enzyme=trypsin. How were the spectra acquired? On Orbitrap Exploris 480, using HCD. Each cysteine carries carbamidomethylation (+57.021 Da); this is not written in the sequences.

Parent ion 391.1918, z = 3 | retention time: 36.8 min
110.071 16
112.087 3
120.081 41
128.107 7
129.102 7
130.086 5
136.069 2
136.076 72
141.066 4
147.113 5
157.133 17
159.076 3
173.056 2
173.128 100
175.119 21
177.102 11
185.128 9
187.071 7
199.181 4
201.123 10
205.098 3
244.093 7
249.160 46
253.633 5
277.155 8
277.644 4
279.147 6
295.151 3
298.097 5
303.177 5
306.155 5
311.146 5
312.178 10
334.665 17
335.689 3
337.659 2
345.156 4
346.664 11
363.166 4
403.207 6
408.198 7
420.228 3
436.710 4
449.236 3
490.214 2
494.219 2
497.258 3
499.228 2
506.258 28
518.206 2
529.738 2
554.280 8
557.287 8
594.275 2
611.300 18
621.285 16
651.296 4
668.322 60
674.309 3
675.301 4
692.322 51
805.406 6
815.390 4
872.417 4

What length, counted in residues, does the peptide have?
A total of 12 residues.

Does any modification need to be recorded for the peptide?
No, none.

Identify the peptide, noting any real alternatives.
IADGFGGGGHQR [very strong, 99%]

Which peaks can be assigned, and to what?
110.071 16 H immonium
112.087 3 R-NH3 immonium
120.081 41 F immonium
128.107 7 unknown
129.102 7 unknown
130.086 5 unknown
136.069 2 unknown
136.076 72 unknown
141.066 4 unknown
147.113 5 unknown
157.133 17 a2+
159.076 3 unknown
173.056 2 unknown
173.128 100 unknown
175.119 21 y1+
177.102 11 unknown
185.128 9 b2+
187.071 7 unknown
199.181 4 unknown
201.123 10 unknown
205.098 3 unknown
244.093 7 internal ADG
249.160 46 unknown
253.633 5 unknown
277.155 8 unknown
277.644 4 y5++
279.147 6 unknown
295.151 3 unknown
298.097 5 unknown
303.177 5 y2+
306.155 5 y6++
311.146 5 unknown
312.178 10 unknown
334.665 17 y7++
335.689 3 unknown
337.659 2 unknown
345.156 4 unknown
346.664 11 unknown
363.166 4 unknown
403.207 6 unknown
408.198 7 y8++
420.228 3 unknown
436.710 4 y9++
449.236 3 unknown
490.214 2 unknown
494.219 2 y10++
497.258 3 y4+
499.228 2 b11++
506.258 28 unknown
518.206 2 unknown
529.738 2 y11++
554.280 8 y5+
557.287 8 unknown
594.275 2 y6-NH3+
611.300 18 y6+
621.285 16 unknown
651.296 4 y7-NH3+
668.322 60 y7+
674.309 3 unknown
675.301 4 unknown
692.322 51 unknown
805.406 6 unknown
815.390 4 y8+
872.417 4 y9+

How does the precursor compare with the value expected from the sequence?
That is an error of +0.5 ppm, since the calculated m/z is 391.1916.

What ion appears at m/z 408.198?
You are looking at y8++ at m/z 408.198, which corresponds to the last 8 residues (FGGGGHQR), charge 2+.